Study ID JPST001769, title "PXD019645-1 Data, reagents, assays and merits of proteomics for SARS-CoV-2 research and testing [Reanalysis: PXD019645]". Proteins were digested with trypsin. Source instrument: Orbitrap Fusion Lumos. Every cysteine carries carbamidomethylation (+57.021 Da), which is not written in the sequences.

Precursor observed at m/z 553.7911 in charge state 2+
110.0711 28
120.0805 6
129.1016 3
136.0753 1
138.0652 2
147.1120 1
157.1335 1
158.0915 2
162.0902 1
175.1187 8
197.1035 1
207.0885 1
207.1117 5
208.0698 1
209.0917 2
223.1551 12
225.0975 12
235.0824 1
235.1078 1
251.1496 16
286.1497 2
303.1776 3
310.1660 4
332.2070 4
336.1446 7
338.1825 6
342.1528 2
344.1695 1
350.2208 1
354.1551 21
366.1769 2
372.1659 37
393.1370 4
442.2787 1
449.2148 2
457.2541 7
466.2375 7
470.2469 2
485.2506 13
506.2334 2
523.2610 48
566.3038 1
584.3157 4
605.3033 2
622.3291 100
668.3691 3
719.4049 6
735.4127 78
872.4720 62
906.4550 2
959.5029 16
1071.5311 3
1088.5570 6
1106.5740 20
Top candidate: FSHLVGYGAR
ID confidence: 99%
Chemical formula: C51H75N15O13; Calculated monoisotopic mass: 1105.5669 Da; Mass error: +0.7 ppm; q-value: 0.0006; Neutral mass: 1105.568 Da; Stretches of unproven order: G8-A9
Identified fragments: immonium H 110.0711; immonium F 120.0805; immonium Y 136.0753; y(1)-NH3 158.0915; y(1) 175.1187; SH-CO internal 197.1035; SH-H2O internal 207.0885; a(2) 207.1117; HL-CO internal 223.1551; SH internal 225.0975; b(2) 235.1078; HL internal 251.1496; y(3)-NH3 286.1497; y(3) 303.1776; SHL internal 338.1825; a(3) 344.1695; HLV internal 350.2208; b(3)-H2O 354.1551; b(3) 372.1659; y(4)-NH3 449.2148; a(4) 457.2541; y(4) 466.2375; b(4) 485.2506; y(5)-NH3 506.2334; y(5) 523.2610; b(5)-H2O 566.3038; b(5) 584.3157; y(6)-NH3 605.3033; y(6) 622.3291; y(7) 735.4127; y(8) 872.4720; y(9) 959.5029; precursor 1106.5740